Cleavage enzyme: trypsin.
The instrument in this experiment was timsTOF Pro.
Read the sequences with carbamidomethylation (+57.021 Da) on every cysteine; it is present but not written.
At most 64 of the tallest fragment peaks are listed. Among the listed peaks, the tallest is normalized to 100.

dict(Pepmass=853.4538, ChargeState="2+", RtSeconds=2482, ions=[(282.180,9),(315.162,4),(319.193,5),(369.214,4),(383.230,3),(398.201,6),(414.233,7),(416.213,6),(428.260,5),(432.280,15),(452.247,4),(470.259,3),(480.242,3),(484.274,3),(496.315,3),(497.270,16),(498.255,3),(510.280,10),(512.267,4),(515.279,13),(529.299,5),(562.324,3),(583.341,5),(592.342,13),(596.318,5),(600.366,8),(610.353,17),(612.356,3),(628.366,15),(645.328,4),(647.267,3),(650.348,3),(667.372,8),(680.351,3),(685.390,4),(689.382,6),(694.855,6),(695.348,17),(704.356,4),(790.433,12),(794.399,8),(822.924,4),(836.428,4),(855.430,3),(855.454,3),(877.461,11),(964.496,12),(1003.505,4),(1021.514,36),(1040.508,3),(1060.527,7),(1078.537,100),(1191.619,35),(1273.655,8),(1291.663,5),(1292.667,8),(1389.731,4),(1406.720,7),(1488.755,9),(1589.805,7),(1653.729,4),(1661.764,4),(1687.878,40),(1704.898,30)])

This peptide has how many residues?
17 residues long.

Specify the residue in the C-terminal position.
K = lysine.

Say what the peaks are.
319.193 [y3] | 432.280 [y4] | 689.382 [y6] | 790.433 [y7] | 877.461 [y8] | 964.496 [y9] | 1021.514 [y10] | 1078.537 [y11] | 1191.619 [y12] | 596.318 [y12(2+)] | 1292.667 [y13] | 1406.720 [y14] | 414.233 [b4] | 515.279 [b5] | 628.366 [b6] | 685.390 [b7] | 1488.755 [b15] | 1003.505 [y10-H2O] | 1060.527 [y11-H2O] | 694.855 [y14-H2O(2+)] | 695.348 [y14-NH3(2+)] | 1589.805 [y16-NH3] | 282.180 [b3-H2O] | 497.270 [b5-H2O] | 498.255 [b5-NH3] | 610.353 [b6-H2O] | 667.372 [b7-H2O] | 416.213 [internal TVNT]

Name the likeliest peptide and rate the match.
VTVNTLGGSSTQEITAK, 99%

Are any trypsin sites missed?
Zero missed sites.

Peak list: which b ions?
b4, b5, b6, b7 and b15.

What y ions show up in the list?
y3, y4, y6, y7, y8, y9, y10, y11, y12, y13 and y14.

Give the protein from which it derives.
Complement C3-like (LOC113097363, A0A6P6PBH0, Carassius auratus), residues 407 to 423 (not unique: other genes encoding it, 21).